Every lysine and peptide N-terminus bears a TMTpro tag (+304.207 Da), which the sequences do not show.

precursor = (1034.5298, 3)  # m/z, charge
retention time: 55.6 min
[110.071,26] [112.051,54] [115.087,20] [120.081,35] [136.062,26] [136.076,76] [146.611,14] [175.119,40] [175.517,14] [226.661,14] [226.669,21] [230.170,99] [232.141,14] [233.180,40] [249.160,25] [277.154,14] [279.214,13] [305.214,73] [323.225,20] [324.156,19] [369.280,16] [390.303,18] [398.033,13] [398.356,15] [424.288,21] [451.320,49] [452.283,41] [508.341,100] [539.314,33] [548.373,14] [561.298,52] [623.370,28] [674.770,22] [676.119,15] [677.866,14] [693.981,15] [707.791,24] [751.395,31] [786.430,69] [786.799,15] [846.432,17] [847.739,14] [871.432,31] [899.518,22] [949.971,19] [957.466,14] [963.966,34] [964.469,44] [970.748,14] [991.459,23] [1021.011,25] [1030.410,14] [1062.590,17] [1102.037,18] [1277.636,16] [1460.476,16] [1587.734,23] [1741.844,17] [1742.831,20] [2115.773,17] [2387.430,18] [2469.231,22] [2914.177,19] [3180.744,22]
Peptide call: FSPDGNRFATASADGQIYIYDGK
Est. probability: 99%
Could also be: n/a
Molecular formula: C127[13C]14H211N31[15N]4O43
Calculated monoisotopic mass: 3100.5751 Da
Mass error: -2.4 ppm
Cleavages seen: 11 of 22
Stretches of unproven order: P3-D4, G5-D14, G15-Q16
Marked peaks:
[110.071,26](unknown) [112.051,54](unknown) [115.087,20](unknown) [120.081,35](immonium F) [136.062,26](unknown) [136.076,76](immonium Y) [146.611,14](unknown) [175.119,40](unknown) [175.517,14](unknown) [226.661,14](unknown) [226.669,21](unknown) [230.170,99](unknown) [232.141,14](unknown) [233.180,40](unknown) [249.160,25](unknown) [277.154,14](unknown) [279.214,13](unknown) [305.214,73](cleaved tag) [323.225,20](unknown) [324.156,19](unknown) [369.280,16](unknown) [390.303,18](unknown) [398.033,13](unknown) [398.356,15](unknown) [424.288,21](a1) [451.320,49](y1) [452.283,41](b1) [508.341,100](y2) [539.314,33](b2) [548.373,14](unknown) [561.298,52](unknown) [623.370,28](y3) [674.770,22](unknown) [676.119,15](unknown) [677.866,14](unknown) [693.981,15](unknown) [707.791,24](unknown) [751.395,31](b4) [786.430,69](y4) [786.799,15](unknown) [846.432,17](unknown) [847.739,14](unknown) [871.432,31](b14^2) [899.518,22](y5) [949.971,19](unknown) [957.466,14](unknown) [963.966,34](b16^2) [964.469,44](b16^2 isotope) [970.748,14](unknown) [991.459,23](unknown) [1021.011,25](unknown) [1030.410,14](unknown) [1062.590,17](y6) [1102.037,18](b18^2) [1277.636,16](unknown) [1460.476,16](unknown) [1587.734,23](unknown) [1741.844,17](b14) [1742.831,20](unknown) [2115.773,17](unknown) [2387.430,18](unknown) [2469.231,22](unknown) [2914.177,19](unknown) [3180.744,22](unknown)

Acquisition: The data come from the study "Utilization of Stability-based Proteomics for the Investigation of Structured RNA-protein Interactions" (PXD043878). The sample derives from Homo sapiens. Experimental condition: strain: LNCaP; material: nuclear lysate. Enzymatic digestion was performed using trypsin. Instrument: Orbitrap Exploris 480, HCD.